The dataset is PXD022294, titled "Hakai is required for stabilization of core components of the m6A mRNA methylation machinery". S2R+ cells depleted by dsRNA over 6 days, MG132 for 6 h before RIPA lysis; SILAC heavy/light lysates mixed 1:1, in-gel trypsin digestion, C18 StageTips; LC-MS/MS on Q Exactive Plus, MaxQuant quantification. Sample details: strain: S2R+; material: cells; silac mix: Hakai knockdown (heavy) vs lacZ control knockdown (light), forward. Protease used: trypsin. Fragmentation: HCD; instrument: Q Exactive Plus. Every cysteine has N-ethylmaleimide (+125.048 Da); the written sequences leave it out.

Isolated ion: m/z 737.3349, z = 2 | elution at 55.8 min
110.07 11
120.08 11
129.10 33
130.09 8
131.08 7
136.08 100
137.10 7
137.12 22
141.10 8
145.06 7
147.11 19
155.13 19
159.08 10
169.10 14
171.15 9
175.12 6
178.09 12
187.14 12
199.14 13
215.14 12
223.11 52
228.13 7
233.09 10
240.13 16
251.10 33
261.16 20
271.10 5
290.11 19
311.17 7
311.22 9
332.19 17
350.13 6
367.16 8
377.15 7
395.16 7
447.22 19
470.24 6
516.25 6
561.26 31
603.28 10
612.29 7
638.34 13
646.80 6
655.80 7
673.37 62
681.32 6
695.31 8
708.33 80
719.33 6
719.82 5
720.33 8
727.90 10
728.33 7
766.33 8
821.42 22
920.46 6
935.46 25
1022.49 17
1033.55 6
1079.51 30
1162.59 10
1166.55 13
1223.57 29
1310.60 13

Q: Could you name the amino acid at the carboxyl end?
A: K (lysine).

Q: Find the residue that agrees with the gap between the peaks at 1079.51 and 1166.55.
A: The two peaks differ by 87.04; this matches serine (S), residue mass 87.03.

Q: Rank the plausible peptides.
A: YSGSGSNIFNDANK
Confidence: 99%
Could also be: none in contention

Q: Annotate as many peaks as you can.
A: 120.08 (immonium F); 129.10 (y1-H2O); 130.09 (y1-NH3); 136.08 (immonium Y); 145.06 (int(SG)); 147.11 (y1); 223.11 (a2); 228.13 (int(NI)); 233.09 (b2-H2O); 251.10 (b2); 261.16 (y2); 290.11 (b3-H2O); 332.19 (y3); 367.16 (a4); 377.15 (b4-H2O); 395.16 (b4); 447.22 (y4); 561.26 (y5); 603.28 (y12-H2O^2); 612.29 (y12^2); 646.80 (y13-H2O^2); 655.80 (y13^2); 708.33 (y6); 728.33 (prec-H2O^2); 766.33 (b8); 821.42 (y7); 935.46 (y8); 1022.49 (y9); 1079.51 (y10); 1166.55 (y11); 1223.57 (y12); 1310.60 (y13)

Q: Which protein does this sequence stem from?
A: Gemini, isoform C (gem, A1Z851), residues 869 to 882.

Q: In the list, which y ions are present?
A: y1, y2, y3, y4, y5, y6, y7, y8, y9, y10, y11, y12 and y13.

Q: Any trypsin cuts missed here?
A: None.